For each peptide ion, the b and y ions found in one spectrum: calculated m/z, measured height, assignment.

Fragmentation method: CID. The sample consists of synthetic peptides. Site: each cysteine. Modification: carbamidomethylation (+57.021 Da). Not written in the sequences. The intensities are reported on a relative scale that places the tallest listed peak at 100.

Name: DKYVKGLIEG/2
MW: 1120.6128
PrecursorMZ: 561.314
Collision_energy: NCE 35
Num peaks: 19
205.0819 7 y2
244.1292 15 b2
318.1660 7 y3
402.7343 2 b7++
407.1925 19 b3
431.2500 2 y4
439.7527 1 y8++
459.2764 5 b8++
488.2715 12 y5
503.8002 70 y9++
506.2609 43 b4
523.7977 38 b9++
616.3665 29 y6
634.3559 15 b5
691.3774 2 b6
715.4349 54 y7
804.4614 20 b7
878.4982 100 y8
917.5455 60 b8

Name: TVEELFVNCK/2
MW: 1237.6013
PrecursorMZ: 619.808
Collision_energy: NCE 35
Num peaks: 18
201.1234 16 b2
307.1435 12 y2
330.1660 7 b3
390.7073 3 y6++
421.1864 93 y3
455.2286 2 y7++
459.2086 15 b4
520.2548 87 y4
569.2841 4 y9++
572.2926 39 b5
667.3232 82 y5
719.3610 29 b6
780.4073 26 y6
818.4294 48 b7
909.4499 30 y7
932.4724 8 b8
1038.4924 100 y8
1092.5031 5 b9

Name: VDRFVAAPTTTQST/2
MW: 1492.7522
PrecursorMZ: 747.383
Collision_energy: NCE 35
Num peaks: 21
371.2037 2 b3
436.2038 2 y4
518.2722 2 b4
529.7851 6 b10++
537.2515 2 y5
580.3090 2 b11++
617.3406 21 b5
638.2991 3 y6
644.3383 7 b12++
688.3777 56 b6
697.8492 1 y13++
735.3519 44 y7
759.4148 100 b7
806.3890 20 y8
856.4676 2 b8
877.4261 14 y9
957.5153 8 b9
976.4946 2 y10
1058.5629 7 b10
1159.6106 6 b11
1287.6692 4 b12

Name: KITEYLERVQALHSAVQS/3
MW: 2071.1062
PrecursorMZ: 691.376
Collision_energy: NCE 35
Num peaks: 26
234.1084 2 y2
333.1768 1 y3
472.2766 1 b4
491.2460 2 y5
566.8217 1 b9++
598.3307 5 y11++
628.3049 4 y6
630.8510 2 b10++
635.3399 1 b5
662.8521 6 y12++
666.3695 5 b11++
719.3940 1 y13++
722.9116 5 b12++
741.3890 1 y7
748.4240 2 b6
791.4410 15 b13++
800.9257 5 y14++
812.4261 2 y8
834.9570 9 b14++
865.4470 4 y15++
870.4756 28 b15++
877.4666 1 b7
915.9709 31 y16++
920.0098 100 b16++
972.5129 27 y17++
984.0391 11 b17++

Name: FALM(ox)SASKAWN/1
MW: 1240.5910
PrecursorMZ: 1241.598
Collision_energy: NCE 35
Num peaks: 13
479.2323 1 b4
518.2722 5 y4
566.2643 1 b5
605.3042 7 y5
637.3014 5 b6
676.3413 2 y6
724.3334 5 b7
763.3734 4 y7
852.4284 18 b8
910.4088 4 y8
923.4655 60 b9
1023.4928 5 y9
1109.5448 100 b10

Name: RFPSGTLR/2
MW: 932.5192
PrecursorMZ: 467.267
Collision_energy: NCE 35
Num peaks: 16
175.1190 100 y1
244.6344 10 b4++
288.2030 25 y2
304.1768 20 b2
323.6690 5 b6++
380.2110 10 b7++
389.2507 10 y3
401.2296 10 b3
446.2722 55 y4
488.2616 15 b4
533.3042 15 y5
545.2831 5 b5
630.3569 55 y6
646.3307 90 b6
759.4148 75 b7
777.4254 100 y7

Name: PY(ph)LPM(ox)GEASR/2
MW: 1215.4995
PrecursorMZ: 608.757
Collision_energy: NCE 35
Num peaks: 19
175.1190 3 y1
262.1510 4 y2
333.1881 16 y3
341.0897 67 b2
382.1738 3 y7++
438.7158 7 y8++
454.1738 81 b3
462.2307 5 y4
519.2521 20 y5
560.2307 19 y9++
666.2875 6 y6
698.2619 11 b5
755.2834 3 b6
763.3403 100 y7
876.4244 50 y8
884.3260 8 b7
955.3631 4 b8
1042.3951 6 b9
1119.4540 5 y9

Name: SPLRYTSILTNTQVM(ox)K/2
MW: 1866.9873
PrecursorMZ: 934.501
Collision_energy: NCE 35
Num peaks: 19
622.3229 10 y5
674.3670 10 b12++
718.3882 20 b6
736.3658 20 y6
787.9305 20 b14++
805.4203 20 b7
837.4135 50 y7
842.4586 10 y14++
861.4482 20 b15++
890.9849 50 y15++
918.5043 100 b8
950.4976 30 y8
1031.5884 90 b9
1132.6361 40 b10
1150.6136 10 y10
1246.6790 30 b11
1347.7267 20 b12
1475.7853 40 b13
1574.8536 70 b14

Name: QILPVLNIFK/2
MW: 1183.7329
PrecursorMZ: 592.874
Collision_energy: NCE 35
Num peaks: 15
242.1499 10 b2
294.1812 5 y2
355.2340 12 b3
407.2653 4 y3
415.7604 100 y7++
452.2867 2 b4
472.3024 18 y8++
521.3082 15 y4
528.8444 4 y9++
551.3552 1 b5
634.3923 18 y5
664.4392 2 b6
733.4607 8 y6
830.5134 73 y7
943.5975 24 y8